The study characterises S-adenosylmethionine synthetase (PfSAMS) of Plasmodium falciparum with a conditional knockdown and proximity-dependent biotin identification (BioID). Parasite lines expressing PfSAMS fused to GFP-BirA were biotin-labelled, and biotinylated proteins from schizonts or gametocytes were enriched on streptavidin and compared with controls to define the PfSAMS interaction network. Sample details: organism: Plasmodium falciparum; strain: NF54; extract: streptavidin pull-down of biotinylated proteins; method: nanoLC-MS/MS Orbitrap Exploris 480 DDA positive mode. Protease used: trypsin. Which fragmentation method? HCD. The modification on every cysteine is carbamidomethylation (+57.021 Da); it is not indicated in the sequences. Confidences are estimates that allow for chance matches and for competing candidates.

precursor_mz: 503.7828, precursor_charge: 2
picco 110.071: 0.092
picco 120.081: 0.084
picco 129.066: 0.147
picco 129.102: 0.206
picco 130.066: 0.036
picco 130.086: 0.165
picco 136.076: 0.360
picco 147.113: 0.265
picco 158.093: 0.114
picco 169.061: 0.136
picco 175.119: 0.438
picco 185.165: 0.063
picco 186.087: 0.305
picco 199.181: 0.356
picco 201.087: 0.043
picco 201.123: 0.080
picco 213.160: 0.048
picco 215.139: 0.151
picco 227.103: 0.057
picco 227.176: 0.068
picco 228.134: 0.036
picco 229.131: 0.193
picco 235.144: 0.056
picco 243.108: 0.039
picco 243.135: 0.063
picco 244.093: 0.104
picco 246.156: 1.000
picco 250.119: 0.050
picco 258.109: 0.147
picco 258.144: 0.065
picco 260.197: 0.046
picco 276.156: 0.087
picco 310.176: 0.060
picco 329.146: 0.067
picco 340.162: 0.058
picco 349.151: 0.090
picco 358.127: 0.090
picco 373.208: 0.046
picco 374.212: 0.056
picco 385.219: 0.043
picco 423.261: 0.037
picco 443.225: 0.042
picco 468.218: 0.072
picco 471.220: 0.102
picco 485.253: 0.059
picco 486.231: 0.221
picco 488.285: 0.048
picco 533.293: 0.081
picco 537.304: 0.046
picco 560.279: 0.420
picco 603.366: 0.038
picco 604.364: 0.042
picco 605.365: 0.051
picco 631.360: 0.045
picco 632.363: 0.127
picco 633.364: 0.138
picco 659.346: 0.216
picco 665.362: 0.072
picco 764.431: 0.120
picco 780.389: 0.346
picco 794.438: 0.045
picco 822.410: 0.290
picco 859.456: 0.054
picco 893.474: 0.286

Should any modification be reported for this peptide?
Negative.

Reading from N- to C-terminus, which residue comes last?
K, lysine.

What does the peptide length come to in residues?
8 residues long.

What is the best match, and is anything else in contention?
ILDQNLYK, 99%

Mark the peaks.
129.102: y1-H2O, 130.086: y1-NH3, 136.076: immonium Y, 147.113: y1, 199.181: a2, 227.176: b2, 310.176: y2, 423.261: y3, 471.220: LDQN internal, 537.304: y4, 665.362: y5, 780.389: y6, 893.474: y7

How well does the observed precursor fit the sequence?
Using the theoretical m/z of 503.7820, one obtains an error of +1.5 ppm.

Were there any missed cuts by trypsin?
Missed sites: 0.

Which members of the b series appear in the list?
b2.

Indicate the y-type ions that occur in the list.
y1, y2, y3, y4, y5, y6 and y7.